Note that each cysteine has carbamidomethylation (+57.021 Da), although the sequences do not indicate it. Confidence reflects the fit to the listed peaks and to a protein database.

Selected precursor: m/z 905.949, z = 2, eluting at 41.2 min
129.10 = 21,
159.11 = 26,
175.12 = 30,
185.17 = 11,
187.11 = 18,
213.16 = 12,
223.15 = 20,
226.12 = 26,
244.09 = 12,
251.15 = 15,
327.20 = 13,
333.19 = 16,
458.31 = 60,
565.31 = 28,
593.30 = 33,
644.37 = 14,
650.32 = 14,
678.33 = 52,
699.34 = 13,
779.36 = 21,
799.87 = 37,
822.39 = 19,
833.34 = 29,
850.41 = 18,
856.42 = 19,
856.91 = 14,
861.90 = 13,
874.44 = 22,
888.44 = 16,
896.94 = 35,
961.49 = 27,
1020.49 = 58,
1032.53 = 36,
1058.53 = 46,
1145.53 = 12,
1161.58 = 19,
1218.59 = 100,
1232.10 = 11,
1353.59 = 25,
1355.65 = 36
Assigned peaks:
175.12: y1
185.17: a2
213.16: b2
244.09: internal-NE
327.20: b3
458.31: y4
565.31: a5
593.30: b5
644.37: y6
650.32: b6
678.33: y13^2
779.36: b7
799.87: y15^2
850.41: b8
896.94: precursor-H2O^2
961.49: y9
1032.53: y10
1161.58: y11
1218.59: y12
1353.59: b13
1355.65: y13
What it could be:
  VLNEHGEASTEADLGLR, probability 99%
PTMs: none | Molecular formula: C75H123N23O29 | Calculated monoisotopic mass: 1809.8857 Da | Bond coverage: 10 of 16 | Observed mass: 1809.883 Da | Order not shown by the fragments: V1-L2, S9-E11, A12-D13, L14-L16

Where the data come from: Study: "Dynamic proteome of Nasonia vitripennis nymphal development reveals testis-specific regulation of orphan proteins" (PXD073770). The material is from Nasonia vitripennis. The digest was prepared with trypsin. Instrument = Q Exactive HF.